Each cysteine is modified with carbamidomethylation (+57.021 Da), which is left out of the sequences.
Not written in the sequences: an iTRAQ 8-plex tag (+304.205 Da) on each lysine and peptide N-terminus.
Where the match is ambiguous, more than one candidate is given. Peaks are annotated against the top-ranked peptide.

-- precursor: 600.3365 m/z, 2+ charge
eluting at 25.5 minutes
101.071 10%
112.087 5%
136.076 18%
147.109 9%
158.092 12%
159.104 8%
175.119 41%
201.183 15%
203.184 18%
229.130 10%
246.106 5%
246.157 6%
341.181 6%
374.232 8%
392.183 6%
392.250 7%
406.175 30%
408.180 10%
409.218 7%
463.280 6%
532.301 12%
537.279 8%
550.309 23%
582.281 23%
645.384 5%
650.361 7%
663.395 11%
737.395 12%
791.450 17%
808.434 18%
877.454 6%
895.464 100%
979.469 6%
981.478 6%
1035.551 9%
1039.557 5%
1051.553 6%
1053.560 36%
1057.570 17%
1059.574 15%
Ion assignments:
| m/z | ion |
|---|---|
| 175.119 | y1 |
| 246.157 | y2 |
| 409.218 | y3 |
| 537.279 | y4 |
| 650.361 | y5 |
| 737.395 | y6 |
| 808.434 | y7 |
| 392.250 | b1 |
| 463.280 | b2 |
| 550.309 | b3 |
| 663.395 | b4 |
| 791.450 | b5 |
| 158.092 | y1-NH3 |
| 229.130 | y2-NH3 |
| 532.301 | b3-H2O |
| 645.384 | b4-H2O |
| 101.071 | immonium Q |
| 112.087 | immonium R-NH3 |
| 136.076 | immonium Y |
Proposed sequence: SASIQYAR
Match confidence: near certain, 99%
Modifications: only the fixed ones; Intensity explained: 41%; Cleavages seen: 7 of 7; Measured neutral mass: 1198.658 Da; Stretches of unproven order: none

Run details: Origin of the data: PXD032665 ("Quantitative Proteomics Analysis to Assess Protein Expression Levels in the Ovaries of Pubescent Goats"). The material is from Capra hircus. Enzymatic digestion was performed using trypsin. Instrument used: Q Exactive HF.